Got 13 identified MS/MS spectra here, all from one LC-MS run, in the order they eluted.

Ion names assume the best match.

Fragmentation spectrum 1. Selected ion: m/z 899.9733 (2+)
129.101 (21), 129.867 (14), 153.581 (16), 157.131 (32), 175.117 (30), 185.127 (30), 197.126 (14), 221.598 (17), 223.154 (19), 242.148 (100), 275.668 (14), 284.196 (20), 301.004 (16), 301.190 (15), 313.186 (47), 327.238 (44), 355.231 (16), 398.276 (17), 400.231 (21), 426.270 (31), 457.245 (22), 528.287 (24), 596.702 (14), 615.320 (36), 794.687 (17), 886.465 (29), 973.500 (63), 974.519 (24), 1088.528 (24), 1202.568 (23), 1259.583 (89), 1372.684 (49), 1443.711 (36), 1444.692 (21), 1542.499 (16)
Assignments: 175.117 = y1+ | 400.231 = y3+ | 457.245 = y4+ | 528.287 = y5+ | 615.320 = y6+ | 886.465 = y9+ | 973.500 = y10+ | 1088.528 = y11+ | 1202.568 = y12+ | 1259.583 = y13+ | 1372.684 = y14+ | 1443.711 = y15+ | 185.127 = b2+ | 242.148 = b3+ | 355.231 = b4+ | 426.270 = b5+ | 157.131 = a2+ | 327.238 = a4+ | 398.276 = a5+ | 284.196 = int(LGI)
Leading candidate: ALGIALGNDSGTLSAGPQR at M+1
Match confidence: 99%
Alternative assignments: -
Theoretical neutral mass: 1796.9381 Da
Neutral mass: 1797.932 Da (M+1 peak)

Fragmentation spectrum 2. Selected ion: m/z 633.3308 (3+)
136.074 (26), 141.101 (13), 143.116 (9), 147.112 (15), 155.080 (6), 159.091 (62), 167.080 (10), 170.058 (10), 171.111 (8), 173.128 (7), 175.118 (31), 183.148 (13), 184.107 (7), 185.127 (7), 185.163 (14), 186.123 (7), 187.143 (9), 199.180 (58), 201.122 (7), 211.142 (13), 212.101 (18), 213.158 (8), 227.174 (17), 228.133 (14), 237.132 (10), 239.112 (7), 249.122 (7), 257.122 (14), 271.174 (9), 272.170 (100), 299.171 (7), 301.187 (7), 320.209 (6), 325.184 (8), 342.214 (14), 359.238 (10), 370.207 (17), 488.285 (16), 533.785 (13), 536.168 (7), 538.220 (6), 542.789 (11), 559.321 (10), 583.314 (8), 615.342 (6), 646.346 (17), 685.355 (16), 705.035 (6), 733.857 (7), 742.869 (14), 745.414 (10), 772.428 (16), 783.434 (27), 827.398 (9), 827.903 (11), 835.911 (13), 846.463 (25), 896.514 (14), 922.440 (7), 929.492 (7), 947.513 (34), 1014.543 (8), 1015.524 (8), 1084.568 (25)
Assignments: 175.118 = y1+ | 359.238 = y3+ | 488.285 = y4+ | 559.321 = y5+ | 646.346 = y6+ | 745.414 = y7+ | 846.463 = y8+ | 947.513 = y9+ | 1084.568 = y10+ | 542.789 = y10++ | 685.355 = y13++ | 742.869 = y14++ | 835.911 = y15++ | 227.174 = b2+ | 271.174 = y2-NH3+ | 342.214 = y3-NH3+ | 929.492 = y9-H2O+ | 533.785 = y10-H2O++ | 583.314 = y11-H2O++ | 733.857 = y14-H2O++ | 827.398 = y15-NH3++ | 199.180 = a2+ | 173.128 = int(TV-CO) | 185.127 = int(AI) | 201.122 = int(TV) | 237.132 = int(VH) | 239.112 = int(HT) | 159.091 = Imm-W | 827.903 = y15-NH3++ 13C
Leading candidate: ILWN[Deamidated]GEVHTTVSAEAIR at M+1
Match confidence: 90%
Alternative assignments: -
Theoretical neutral mass: 1895.9741 Da
Neutral mass: 1896.971 Da (M+1 peak)

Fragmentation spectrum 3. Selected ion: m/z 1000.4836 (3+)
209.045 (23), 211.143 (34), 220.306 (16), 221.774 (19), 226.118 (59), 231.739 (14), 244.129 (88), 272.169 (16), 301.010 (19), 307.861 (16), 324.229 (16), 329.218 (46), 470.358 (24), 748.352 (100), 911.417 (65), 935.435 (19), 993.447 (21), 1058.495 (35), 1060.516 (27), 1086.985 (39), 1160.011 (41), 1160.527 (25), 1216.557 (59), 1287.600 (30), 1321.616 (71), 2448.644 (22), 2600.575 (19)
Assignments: 748.352 = y6+ | 911.417 = y7+ | 1058.495 = y8+ | 1216.557 = y10+ | 1287.600 = y11+ | 993.447 = y17++ | 1160.011 = y20++ | 1321.616 = y23++ | 244.129 = b3+ | 226.118 = b3-H2O+ | 211.143 = int(LP) | 324.229 = int(LPI)
Leading candidate: VGSLPILFGEHHESHAASAFYPSPYER at M+1
Match confidence: 90%
Alternative assignments: -
Theoretical neutral mass: 2997.4410 Da
Neutral mass: 2998.429 Da (M+1 peak)

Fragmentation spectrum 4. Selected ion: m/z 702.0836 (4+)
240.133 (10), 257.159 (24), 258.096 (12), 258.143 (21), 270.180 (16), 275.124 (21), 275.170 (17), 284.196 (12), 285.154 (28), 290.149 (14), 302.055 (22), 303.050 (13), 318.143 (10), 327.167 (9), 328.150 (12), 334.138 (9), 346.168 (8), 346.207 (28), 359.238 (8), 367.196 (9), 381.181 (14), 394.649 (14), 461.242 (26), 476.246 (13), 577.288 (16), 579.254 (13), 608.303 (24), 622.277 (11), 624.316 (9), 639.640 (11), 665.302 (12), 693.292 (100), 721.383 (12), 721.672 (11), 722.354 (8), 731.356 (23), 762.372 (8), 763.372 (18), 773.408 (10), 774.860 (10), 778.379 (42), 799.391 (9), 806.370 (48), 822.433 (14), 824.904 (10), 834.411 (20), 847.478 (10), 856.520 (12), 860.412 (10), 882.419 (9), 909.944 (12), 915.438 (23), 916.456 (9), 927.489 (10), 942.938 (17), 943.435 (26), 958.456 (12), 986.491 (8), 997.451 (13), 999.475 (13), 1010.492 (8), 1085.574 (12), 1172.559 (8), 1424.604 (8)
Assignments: 275.170 = y2+ | 461.242 = y3+ | 624.316 = y4+ | 942.938 = y15++ | 999.475 = y16++ | 579.254 = b5+ | 693.292 = b6+ | 806.370 = b7+ | 577.288 = b15+++ | 958.456 = b17++ | 257.159 = y2-H2O+ | 258.143 = y2-NH3+ | 665.302 = a6+ | 778.379 = a7+ | 285.154 = int(GNL) | 943.435 = y15++ 13C
Leading candidate: SRDYGNLIDTFRPGHADYTYWQK at M+2
Match confidence: 90%
Alternative assignments: -
Theoretical neutral mass: 2802.3150 Da
Neutral mass: 2804.305 Da (M+2 peak)

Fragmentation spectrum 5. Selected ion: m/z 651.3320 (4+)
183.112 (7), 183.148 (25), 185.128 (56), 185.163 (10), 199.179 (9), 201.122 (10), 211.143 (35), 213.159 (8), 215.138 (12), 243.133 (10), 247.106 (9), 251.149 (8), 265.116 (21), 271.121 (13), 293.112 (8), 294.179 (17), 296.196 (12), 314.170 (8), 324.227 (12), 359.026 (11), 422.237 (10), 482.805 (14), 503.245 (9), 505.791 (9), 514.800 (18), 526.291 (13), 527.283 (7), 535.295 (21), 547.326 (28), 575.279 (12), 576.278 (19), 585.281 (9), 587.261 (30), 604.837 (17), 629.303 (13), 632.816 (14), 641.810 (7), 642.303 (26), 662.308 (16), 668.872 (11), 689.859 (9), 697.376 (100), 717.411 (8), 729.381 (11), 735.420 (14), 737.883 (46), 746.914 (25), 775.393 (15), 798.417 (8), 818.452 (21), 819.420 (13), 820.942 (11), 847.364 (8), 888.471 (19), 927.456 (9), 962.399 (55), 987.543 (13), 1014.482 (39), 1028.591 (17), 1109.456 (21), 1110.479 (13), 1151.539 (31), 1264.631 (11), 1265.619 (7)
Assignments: 482.805 = y9++ | 547.326 = y10++ | 604.837 = y11++ | 668.872 = y12++ | 697.376 = y13++ | 746.914 = y14++ | 585.281 = b5+ | 847.364 = b7+ | 962.399 = b8+ | 1109.456 = b9+ | 735.420 = y7-NH3+ | 271.121 = b2-NH3+
Leading candidate: MRPEAFDDFVGQDEIVGPGRPLR at M+1
Match confidence: 90%
Alternative assignments: -
Theoretical neutral mass: 2600.2806 Da
Neutral mass: 2601.299 Da (M+1 peak)

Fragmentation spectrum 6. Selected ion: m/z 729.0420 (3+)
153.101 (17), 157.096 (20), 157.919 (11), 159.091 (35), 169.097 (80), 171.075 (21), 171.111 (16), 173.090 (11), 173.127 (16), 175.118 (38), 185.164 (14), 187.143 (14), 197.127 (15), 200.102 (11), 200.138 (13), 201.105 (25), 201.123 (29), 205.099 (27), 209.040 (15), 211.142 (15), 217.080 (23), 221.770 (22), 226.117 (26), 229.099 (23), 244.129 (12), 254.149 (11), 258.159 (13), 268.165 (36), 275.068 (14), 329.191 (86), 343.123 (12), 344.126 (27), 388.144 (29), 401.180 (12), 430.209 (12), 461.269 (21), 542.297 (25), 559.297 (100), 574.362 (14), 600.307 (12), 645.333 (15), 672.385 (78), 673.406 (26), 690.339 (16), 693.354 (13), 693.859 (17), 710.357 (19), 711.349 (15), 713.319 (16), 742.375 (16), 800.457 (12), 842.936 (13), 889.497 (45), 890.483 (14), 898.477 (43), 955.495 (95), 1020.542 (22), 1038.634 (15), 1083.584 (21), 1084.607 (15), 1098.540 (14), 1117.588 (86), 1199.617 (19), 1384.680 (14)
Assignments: 175.118 = y1+ | 329.191 = y3+ | 672.385 = y6+ | 898.477 = y8+ | 955.495 = y9+ | 1083.584 = y10+ | 542.297 = y10++ | 1384.680 = y12+ | 742.375 = y13++ | 217.080 = b2+ | 388.144 = b4+ | 890.483 = y16-NH3++ | 254.149 = int(VPG) | 401.180 = int(VWD) | 430.209 = int(WDK) | 159.091 = Imm-W
Leading candidate: TDGNITVVWDKGPEPFVPGR at M+1
Match confidence: 99%
Alternative assignments: -
Theoretical neutral mass: 2183.1011 Da
Neutral mass: 2184.104 Da (M+1 peak)

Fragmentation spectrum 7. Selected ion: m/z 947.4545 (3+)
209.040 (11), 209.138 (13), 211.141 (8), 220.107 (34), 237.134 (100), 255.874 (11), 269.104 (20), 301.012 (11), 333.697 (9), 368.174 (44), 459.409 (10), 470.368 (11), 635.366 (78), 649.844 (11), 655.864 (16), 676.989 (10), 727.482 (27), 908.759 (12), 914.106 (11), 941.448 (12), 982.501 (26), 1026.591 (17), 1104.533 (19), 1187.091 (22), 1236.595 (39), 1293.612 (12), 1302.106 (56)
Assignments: 727.482 = y7+ | 1026.591 = y10+ | 635.366 = y12++ | 982.501 = y18++ | 1104.533 = y20++ | 1236.595 = y22++ | 1302.106 = y23++ | 237.134 = b2+ | 368.174 = b3+ | 1293.612 = y23-NH3++ | 209.138 = a2+ | 941.448 = precursor-NH3+++ | 269.104 = int(HM)
Leading candidate: VHMTYEDSEYTVDSRPSDAIALALR at M+1
Match confidence: 90%
Alternative assignments: -
Theoretical neutral mass: 2838.3494 Da
Neutral mass: 2839.342 Da (M+1 peak)

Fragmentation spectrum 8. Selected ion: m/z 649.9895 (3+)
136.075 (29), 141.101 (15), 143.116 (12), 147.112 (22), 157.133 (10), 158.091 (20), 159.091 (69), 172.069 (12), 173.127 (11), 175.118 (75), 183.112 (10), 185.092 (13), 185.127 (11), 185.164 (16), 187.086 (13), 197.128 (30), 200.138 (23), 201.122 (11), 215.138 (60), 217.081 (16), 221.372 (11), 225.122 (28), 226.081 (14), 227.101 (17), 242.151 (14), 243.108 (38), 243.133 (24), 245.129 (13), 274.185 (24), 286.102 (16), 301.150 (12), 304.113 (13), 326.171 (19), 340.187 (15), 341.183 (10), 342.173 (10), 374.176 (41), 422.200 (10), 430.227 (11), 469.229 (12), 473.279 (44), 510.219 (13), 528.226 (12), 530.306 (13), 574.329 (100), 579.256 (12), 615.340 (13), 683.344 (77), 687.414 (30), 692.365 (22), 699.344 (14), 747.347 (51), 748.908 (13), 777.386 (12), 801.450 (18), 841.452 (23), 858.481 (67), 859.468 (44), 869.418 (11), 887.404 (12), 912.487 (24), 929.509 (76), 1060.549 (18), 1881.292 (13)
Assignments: 175.118 = y1+ | 274.185 = y2+ | 473.279 = y4+ | 574.329 = y5+ | 687.414 = y6+ | 801.450 = y7+ | 858.481 = y8+ | 929.509 = y9+ | 1060.549 = y10+ | 243.133 = b2+ | 887.404 = b8+ | 158.091 = y1-NH3+ | 841.452 = y8-NH3+ | 912.487 = y9-NH3+ | 225.122 = b2-H2O+ | 326.171 = b3-H2O+ | 528.226 = b5-H2O+ | 215.138 = a2+ | 172.069 = int(GN) | 217.081 = int(TD) | 243.108 = int(NQ) | 286.102 = int(TDS-H2O) | 301.150 = int(SVN) | 304.113 = int(TDS) | 342.173 = int(VNQ)
Leading candidate: ELTDSVNQMAGNLTAQVR at M+1
Match confidence: 99%
Alternative assignments: -
Theoretical neutral mass: 1945.9527 Da
Neutral mass: 1946.947 Da (M+1 peak)

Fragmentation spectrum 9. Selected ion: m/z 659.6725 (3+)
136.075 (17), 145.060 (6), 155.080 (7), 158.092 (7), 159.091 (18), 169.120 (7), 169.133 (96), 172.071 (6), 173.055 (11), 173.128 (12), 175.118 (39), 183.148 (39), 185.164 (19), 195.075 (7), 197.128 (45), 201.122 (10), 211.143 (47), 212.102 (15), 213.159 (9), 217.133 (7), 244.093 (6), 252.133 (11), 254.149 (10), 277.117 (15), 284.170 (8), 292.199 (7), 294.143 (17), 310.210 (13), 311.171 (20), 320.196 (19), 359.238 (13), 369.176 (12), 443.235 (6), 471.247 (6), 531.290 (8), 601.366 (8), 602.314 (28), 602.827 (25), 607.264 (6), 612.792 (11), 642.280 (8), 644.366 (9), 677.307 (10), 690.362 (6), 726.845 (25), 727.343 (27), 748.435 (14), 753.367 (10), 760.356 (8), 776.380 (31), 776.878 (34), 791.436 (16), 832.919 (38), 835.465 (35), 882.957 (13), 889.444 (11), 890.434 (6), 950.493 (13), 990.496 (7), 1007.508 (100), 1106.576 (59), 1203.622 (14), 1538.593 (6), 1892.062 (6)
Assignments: 175.118 = y1+ | 690.362 = y5+ | 612.792 = y9++ | 677.307 = y10++ | 726.845 = y11++ | 776.380 = y12++ | 832.919 = y13++ | 212.102 = b2+ | 311.171 = b3+ | 158.092 = y1-NH3+ | 443.235 = y3-NH3+ | 760.356 = y6-NH3+ | 195.075 = b2-NH3+ | 294.143 = b3-NH3+ | 310.210 = int(PVL) | 159.091 = Imm-W | 727.343 = y11++ 13C | 776.878 = y12++ 13C
Leading candidate: NPVLVVENFWSTEERR at M+2
Match confidence: 99%
Alternative assignments: -
Theoretical neutral mass: 1973.9959 Da
Neutral mass: 1975.996 Da (M+2 peak)

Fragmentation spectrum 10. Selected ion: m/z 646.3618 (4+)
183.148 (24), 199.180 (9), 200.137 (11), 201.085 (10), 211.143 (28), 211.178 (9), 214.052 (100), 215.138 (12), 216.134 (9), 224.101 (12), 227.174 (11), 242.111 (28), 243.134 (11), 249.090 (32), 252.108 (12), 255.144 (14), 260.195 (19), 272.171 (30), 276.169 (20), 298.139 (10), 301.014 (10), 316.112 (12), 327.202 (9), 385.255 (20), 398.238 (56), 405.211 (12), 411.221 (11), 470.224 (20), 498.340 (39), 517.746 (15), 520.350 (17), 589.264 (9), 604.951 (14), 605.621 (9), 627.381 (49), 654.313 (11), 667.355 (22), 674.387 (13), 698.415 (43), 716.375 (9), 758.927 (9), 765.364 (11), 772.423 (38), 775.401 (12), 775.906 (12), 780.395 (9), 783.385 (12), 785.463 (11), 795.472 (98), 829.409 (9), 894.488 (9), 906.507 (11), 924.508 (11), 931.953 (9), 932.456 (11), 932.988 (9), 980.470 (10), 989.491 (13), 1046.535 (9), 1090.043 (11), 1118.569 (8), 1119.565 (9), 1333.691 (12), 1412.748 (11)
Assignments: 272.171 = y2+ | 385.255 = y3+ | 498.340 = y4+ | 627.381 = y5+ | 698.415 = y6+ | 795.472 = y7+ | 398.238 = y7++ | 924.508 = y8+ | 276.169 = b2+ | 405.211 = b3+ | 674.387 = b6+ | 1333.691 = b12+ | 667.355 = b12++ | 772.423 = b14++ | 255.144 = y2-NH3+ | 906.507 = y8-H2O+ | 1412.748 = b13-H2O+ | 932.988 = b17-H2O++ | 183.148 = int(IP-CO) | 199.180 = int(LL-CO) | 201.085 = int(AE) | 211.143 = int(IP) | 215.138 = int(EL-CO) | 227.174 = int(LL) | 243.134 = int(EL) | 298.139 = int(EPA) | 411.221 = int(LEPA)
Leading candidate: FKELGVSSDKEIPLLEPAELLPR at M+2
Match confidence: 99%
Alternative assignments: -
Theoretical neutral mass: 2579.4211 Da
Neutral mass: 2581.418 Da (M+2 peak)

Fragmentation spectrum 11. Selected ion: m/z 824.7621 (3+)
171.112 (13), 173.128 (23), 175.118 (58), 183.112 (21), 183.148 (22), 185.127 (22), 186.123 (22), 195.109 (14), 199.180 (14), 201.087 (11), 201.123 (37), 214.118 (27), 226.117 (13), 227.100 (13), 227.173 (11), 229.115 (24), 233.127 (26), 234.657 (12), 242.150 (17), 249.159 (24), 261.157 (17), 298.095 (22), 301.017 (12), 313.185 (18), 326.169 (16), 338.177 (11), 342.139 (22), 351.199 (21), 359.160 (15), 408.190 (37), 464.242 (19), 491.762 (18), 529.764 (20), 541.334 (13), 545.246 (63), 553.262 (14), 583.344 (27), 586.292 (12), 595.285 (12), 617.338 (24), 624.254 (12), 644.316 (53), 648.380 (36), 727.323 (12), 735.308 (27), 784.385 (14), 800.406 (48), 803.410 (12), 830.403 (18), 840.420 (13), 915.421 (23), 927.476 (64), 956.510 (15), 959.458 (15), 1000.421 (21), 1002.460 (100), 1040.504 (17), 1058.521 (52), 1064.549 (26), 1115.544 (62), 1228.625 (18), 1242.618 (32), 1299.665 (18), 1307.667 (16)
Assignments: 408.190 = y3+ | 545.246 = y4+ | 644.316 = y5+ | 800.406 = y7+ | 915.421 = y8+ | 1002.460 = y9+ | 1115.544 = y10+ | 1228.625 = y11+ | 1299.665 = y12+ | 229.115 = b2+ | 541.334 = b5+ | 927.476 = b8+ | 464.242 = b8++ | 1058.521 = b9+ | 529.764 = b9++ | 1242.618 = b11+ | 1040.504 = b9-H2O+ | 201.123 = a2+ | 185.127 = int(LA) | 199.180 = int(LL-CO) | 201.087 = int(AE) | 227.173 = int(LL) | 298.095 = int(HC[Carbamidomethyl])
Leading candidate: LDLKAEQEMLALLSDGVVHC[Carbamidomethyl]TK at M+2
Match confidence: 99%
Alternative assignments: -
Theoretical neutral mass: 2469.2607 Da
Neutral mass: 2471.264 Da (M+2 peak)

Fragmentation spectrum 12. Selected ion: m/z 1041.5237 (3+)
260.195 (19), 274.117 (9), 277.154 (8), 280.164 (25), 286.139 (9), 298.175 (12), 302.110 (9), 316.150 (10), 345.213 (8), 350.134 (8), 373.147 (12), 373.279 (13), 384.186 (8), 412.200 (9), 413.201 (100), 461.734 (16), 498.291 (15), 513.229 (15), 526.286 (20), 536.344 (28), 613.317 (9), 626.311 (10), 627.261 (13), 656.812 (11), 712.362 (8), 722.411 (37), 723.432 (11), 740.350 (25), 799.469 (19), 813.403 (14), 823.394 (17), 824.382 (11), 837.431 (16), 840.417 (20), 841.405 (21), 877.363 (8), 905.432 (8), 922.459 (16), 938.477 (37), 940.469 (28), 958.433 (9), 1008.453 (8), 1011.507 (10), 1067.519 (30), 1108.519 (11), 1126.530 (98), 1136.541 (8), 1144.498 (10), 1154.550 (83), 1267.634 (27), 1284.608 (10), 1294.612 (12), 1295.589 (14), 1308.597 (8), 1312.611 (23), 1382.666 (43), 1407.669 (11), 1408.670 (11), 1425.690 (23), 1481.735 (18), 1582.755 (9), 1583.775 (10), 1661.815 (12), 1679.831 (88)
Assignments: 260.195 = y2+ | 373.279 = y3+ | 536.344 = y4+ | 722.411 = y6+ | 837.431 = y7+ | 938.477 = y8+ | 1067.519 = y9+ | 1154.550 = y10+ | 1267.634 = y11+ | 1382.666 = y12+ | 1481.735 = y13+ | 1679.831 = y15+ | 840.417 = y15++ | 1136.541 = y10-H2O+ | 1661.815 = y15-H2O+ | 384.186 = b4-H2O+ | 513.229 = b5-H2O+ | 740.350 = b7-H2O+ | 841.405 = b8-H2O+ | 940.469 = b9-H2O+ | 1011.507 = b10-H2O+ | 1126.530 = b11-H2O+ | 1312.611 = b12-H2O+ | 656.812 = b12-H2O++ | 1425.690 = b13-H2O+ | 274.117 = int(DW-CO) | 277.154 = int(YL) | 280.164 = int(PTV-H2O) | 286.139 = int(VAD) | 298.175 = int(PTV) | 302.110 = int(DW) | 316.150 = int(TVD) | 350.134 = int(GEY) | 373.147 = int(ADW) | 413.201 = int(PTVD) | 526.286 = int(PTVDI) | 613.317 = int(PTVDIS)
Leading candidate: TN[Deamidated]GKENLTVADWIPTVDISETDGEYLIK
Match confidence: 90%
Alternative assignments: -
Theoretical neutral mass: 3121.5343 Da
Neutral mass: 3121.549 Da

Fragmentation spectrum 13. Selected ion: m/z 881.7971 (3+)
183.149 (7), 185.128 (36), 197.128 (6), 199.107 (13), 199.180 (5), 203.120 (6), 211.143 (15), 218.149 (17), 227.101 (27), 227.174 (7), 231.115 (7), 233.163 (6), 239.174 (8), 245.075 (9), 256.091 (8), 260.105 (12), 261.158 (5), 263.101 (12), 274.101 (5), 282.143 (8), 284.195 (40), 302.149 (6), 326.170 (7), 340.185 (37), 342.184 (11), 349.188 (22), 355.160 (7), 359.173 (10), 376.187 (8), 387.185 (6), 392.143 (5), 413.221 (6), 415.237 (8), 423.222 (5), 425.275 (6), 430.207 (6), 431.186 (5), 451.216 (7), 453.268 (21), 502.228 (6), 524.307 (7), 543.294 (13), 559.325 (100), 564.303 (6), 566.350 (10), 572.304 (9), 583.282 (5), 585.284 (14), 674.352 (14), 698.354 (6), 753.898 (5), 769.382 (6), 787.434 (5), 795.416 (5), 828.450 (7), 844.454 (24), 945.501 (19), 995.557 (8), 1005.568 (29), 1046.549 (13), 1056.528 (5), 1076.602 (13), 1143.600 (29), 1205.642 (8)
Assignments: 218.149 = y2+ | 349.188 = y3+ | 559.325 = y5+ | 674.352 = y6+ | 787.434 = y7+ | 844.454 = y8+ | 945.501 = y9+ | 1046.549 = y10+ | 1143.600 = y11+ | 572.304 = y11++ | 185.128 = b2+ | 284.195 = b3+ | 415.237 = b4+ | 543.294 = b5+ | 769.382 = b7+ | 995.557 = b9+ | 183.149 = int(PL-CO) | 199.107 = int(PT) | 199.180 = int(II-CO) | 203.120 = int(VM-CO) | 211.143 = int(PL) | 227.101 = int(PE) | 227.174 = int(II) | 231.115 = int(VM) | 233.163 = int(LF-CO) | 245.075 = int(DE) | 260.105 = int(MQ) | 261.158 = int(LF) | 263.101 = int(FD) | 326.170 = int(LDP) | 340.185 = int(PEI) | 342.184 = int(PLM) | 355.160 = int(QPE) | 359.173 = int(VMQ) | 376.187 = int(LFD) | 387.185 = int(TGLD) | 392.143 = int(FDE) | 413.221 = int(PLMA) | 453.268 = int(PEII) | 566.350 = int(PEIIL) | 585.284 = int(PTTGLD)
Leading candidate: ALVMQPEIILFDEPTTGLDPLMAK at M+1
Match confidence: 99%
Alternative assignments: -
Theoretical neutral mass: 2641.3747 Da
Neutral mass: 2642.369 Da (M+1 peak)

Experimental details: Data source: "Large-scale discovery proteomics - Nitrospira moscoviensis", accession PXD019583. The sample comes from Nitrospira moscoviensis. The sample: run type: fraction series; strain: M-1; genome: NZ_CP011801.1; material: cells; medium: NOB mineral salts medium with nitrite; setting: membrane bioreactor, steady state; extract: soluble protein fraction, high pH reversed-phase fractionated; fraction: high pH fraction 6. Protease for the digest: trypsin. Acquired on Q Exactive.